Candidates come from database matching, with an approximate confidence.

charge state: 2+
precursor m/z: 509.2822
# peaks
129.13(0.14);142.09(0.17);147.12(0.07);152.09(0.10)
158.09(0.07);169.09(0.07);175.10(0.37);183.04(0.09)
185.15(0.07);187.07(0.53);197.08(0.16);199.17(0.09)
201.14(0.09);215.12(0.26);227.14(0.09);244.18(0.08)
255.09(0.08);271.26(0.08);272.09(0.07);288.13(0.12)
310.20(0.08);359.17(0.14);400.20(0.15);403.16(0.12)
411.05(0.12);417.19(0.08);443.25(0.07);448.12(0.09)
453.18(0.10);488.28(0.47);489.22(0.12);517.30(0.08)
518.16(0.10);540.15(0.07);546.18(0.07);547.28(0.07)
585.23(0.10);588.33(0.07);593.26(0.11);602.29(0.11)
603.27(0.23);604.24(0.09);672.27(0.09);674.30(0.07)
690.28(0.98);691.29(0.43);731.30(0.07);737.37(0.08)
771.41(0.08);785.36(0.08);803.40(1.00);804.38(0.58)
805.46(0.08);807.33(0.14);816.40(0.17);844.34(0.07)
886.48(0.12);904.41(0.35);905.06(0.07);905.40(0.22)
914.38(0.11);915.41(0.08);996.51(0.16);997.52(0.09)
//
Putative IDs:
- LTISDEALR (confidence 0.99)
Modified residues: none | Monoisotopic mass: 1016.5502 Da | Precursor mass error: -0.4 ppm | Cleavages seen: 8 of 8 | Protein match: ATPase AAA-2 (Tery_3380, Q10Z43) | Position in protein: 364-372 | Species: Trichodesmium erythraeum | Observed mass: 1016.550 Da | Order not fixed by the main ion series: none
Explained peaks:
ion	m/z
y(1)-NH3	158.09
y(1)	175.10
a(2)	187.07
b(2)-H2O	197.08
b(2)	215.12
y(2)	288.13
b(3)-H2O	310.20
y(3)	359.17
y(4)	488.28
y(4) iso1	489.22
y(5)-H2O	585.23
y(5)	603.27
y(5) iso1	604.24
y(6)-H2O	672.27
y(6)	690.28
y(6) iso1	691.29
y(7)-H2O	785.36
y(7)	803.40
y(7) iso1	804.38
y(8)	904.41

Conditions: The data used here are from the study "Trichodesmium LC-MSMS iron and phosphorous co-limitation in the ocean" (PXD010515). Taxonomy: Trichodesmium erythraeum IMS101. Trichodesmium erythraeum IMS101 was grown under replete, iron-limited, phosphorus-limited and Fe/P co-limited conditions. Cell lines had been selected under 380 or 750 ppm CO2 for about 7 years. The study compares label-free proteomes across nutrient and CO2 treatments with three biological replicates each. Recorded for this sample: strain: IMS101. Cleaved with trypsin. For these measurements the instrument was Orbitrap Fusion. Low-resolution MS/MS; allow 0.5 m/z on fragment masses.